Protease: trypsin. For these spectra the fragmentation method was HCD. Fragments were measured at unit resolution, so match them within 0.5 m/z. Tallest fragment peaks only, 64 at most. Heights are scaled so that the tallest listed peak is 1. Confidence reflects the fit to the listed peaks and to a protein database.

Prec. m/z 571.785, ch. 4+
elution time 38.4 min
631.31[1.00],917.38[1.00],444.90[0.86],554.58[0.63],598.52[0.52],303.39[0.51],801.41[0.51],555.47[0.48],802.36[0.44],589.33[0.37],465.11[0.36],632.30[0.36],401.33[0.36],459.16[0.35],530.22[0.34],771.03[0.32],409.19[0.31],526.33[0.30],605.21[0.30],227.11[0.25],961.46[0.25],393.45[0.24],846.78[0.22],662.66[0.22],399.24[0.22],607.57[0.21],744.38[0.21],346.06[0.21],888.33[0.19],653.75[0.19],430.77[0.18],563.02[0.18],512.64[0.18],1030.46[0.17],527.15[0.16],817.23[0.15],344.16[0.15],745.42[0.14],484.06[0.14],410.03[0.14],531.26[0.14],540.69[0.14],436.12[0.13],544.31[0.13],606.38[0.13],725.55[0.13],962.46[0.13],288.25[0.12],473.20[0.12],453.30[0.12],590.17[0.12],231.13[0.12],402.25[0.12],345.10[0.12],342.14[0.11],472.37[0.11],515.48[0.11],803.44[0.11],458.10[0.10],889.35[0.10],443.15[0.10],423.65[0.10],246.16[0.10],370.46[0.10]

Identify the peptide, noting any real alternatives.
HVRPDPDAYGSQC(+57.02)GLTEILR, probability 0.99

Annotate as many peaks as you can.
288.25 is y2 | 303.39 is b5++ | 401.33 is y3 or y7++ | 409.19 is b7++ | 444.90 is b8++ | 473.20 is b4-NH3 | 526.33 is b9++ | 530.22 is y4 | 531.26 is y4 isotope | 554.58 is b10++ | 598.52 is b11++ | 605.21 is b5 | 606.38 is b5 isotope | 631.31 is y5 | 632.30 is y5 isotope | 744.38 is y6 | 771.03 is b14++ | 801.41 is y7 | 888.33 is b8 | 889.35 is b8 isotope | 961.46 is y8 | 962.46 is y8 isotope

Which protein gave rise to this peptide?
Bifunctional oligoribonuclease and PAP phosphatase NrnA (nrnA, O34600), residues 20 to 39.